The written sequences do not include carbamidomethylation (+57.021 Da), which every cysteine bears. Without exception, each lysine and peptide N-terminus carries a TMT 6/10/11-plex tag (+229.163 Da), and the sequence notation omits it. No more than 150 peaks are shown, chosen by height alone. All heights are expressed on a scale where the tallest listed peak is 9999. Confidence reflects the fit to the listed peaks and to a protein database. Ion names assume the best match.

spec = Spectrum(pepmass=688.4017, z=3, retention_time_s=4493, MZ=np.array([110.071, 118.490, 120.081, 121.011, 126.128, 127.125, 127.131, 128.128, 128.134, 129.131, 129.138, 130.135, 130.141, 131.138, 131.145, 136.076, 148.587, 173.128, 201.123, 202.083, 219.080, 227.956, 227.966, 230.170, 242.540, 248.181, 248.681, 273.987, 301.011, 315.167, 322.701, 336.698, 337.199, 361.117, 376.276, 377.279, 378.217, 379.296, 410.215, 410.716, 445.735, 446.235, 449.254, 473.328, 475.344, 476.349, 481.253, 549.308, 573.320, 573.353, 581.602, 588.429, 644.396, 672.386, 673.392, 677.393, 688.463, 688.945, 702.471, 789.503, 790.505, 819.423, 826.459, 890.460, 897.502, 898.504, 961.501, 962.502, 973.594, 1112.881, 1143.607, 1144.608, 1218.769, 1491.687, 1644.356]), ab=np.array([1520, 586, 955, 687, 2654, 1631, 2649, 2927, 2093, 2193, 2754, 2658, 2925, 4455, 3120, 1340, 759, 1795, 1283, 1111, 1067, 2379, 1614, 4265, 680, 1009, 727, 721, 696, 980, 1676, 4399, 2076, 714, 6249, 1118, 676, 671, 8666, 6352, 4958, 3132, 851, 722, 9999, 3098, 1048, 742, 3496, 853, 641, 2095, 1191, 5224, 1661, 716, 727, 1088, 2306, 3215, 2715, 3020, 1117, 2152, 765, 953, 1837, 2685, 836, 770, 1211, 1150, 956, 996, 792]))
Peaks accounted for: 475.34 -> y2, 376.28 -> y1, 672.39 -> b4, 131.14 -> tag reporter, 230.17 -> intact tag, 573.32 -> b3, 789.50 -> y5, 131.15 -> tag reporter, 476.35 -> y2 isotope, 819.42 -> b5, 128.13 -> tag reporter, 130.14 -> tag reporter, 129.14 -> tag reporter, 790.51 -> y5 isotope, 130.14 -> tag reporter, 126.13 -> tag reporter, 127.13 -> tag reporter, 702.47 -> y4, 129.13 -> tag reporter, 890.46 -> b6, 588.43 -> y3, 128.13 -> tag reporter, 961.50 -> b7, 673.39 -> b4 isotope, 127.13 -> tag reporter, 1143.61 -> b9-H2O, 644.40 -> a4, 1144.61 -> b9-H2O isotope, 377.28 -> y1 isotope, 826.46 -> b6-CH4SO, 315.17 -> int ISN, 897.50 -> b7-CH4SO
First choice: TQNVM(+15.99)AALSISNIVK (confidence 99%)
PTMs: oxidation on M5
Elemental formula: C84[13C]8H161N21[15N]2O27S
Backbone bonds with an ion: 10 of 14
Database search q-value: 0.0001
Protein match: T-complex protein 1 subunit alpha (CCT1, P12613)
Position in protein: 22-36
Organism: Drosophila melanogaster

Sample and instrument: The sample comes from Drosophila melanogaster. Sample conditions: material: embryos; time: 18-24 h after egg laying; extract: anti-HA immunoprecipitation; mixed conditions: BRWD3-HA IP and Oregon-R control IP, 3 replicates each. The proteins were cleaved with trypsin. MS2 spectra: HCD, acquired on Orbitrap Fusion.